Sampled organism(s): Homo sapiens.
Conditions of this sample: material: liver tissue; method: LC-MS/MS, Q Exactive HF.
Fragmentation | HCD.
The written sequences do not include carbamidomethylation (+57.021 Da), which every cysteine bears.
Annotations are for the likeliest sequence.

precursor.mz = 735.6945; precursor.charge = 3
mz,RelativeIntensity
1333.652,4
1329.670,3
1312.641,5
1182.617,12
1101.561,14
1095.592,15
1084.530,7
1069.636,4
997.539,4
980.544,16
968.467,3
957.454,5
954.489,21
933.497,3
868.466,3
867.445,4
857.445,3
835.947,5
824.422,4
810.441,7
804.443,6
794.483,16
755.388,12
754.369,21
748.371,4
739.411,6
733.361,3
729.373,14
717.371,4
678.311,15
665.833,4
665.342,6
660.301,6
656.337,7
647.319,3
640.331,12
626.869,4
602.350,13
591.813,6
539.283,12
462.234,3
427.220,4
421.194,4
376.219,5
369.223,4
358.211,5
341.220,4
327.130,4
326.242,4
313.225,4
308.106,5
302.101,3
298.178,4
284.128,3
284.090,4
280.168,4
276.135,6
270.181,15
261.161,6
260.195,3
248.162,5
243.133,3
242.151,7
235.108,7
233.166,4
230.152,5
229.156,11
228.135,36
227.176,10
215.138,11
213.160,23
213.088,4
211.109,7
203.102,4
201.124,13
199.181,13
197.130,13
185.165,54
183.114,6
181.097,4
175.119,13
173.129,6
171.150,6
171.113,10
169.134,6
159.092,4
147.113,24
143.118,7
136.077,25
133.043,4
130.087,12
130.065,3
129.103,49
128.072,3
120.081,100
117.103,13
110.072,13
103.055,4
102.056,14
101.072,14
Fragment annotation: 147.113 = y1, 248.162 = y2, 376.219 = y3, 539.283 = y4, 640.331 = y5, 754.369 = y6, 954.489 = y8, 1101.561 = y9, 228.135 = b2, 462.234 = b4, 678.311 = b6, 129.103 = y1-H2O, 130.087 = y1-NH3, 230.152 = y2-H2O, 358.211 = y3-H2O, 1084.530 = y9-NH3, 755.388 = y13-H2O^2, 211.109 = b2-NH3, 660.301 = b6-H2O, 280.168 = TPV-H2O internal, 298.178 = TPV internal, 427.220 = PVTE internal, 101.072 = Q immonium, 102.056 = E immonium, 120.081 = F immonium, 136.077 = Y immonium
Candidate peptides:
* VQFSDTPVTEFSLNTYQTK (confidence 99%)
Modified residues: none
Chemical formula: C99H149N23O34
Monoisotopic mass: 2204.0637 Da
Matched intensity: 44%
Cleavages seen: 11 of 18
Protein match: Collagen alpha-3(VI) chain (COL6A3, P12111)
Protein's organism: Homo sapiens
Measured neutral mass: 2204.062 Da
Order taken from the database: V1-Q2, F3-S4, D5-T6, P7-E10, S12-L13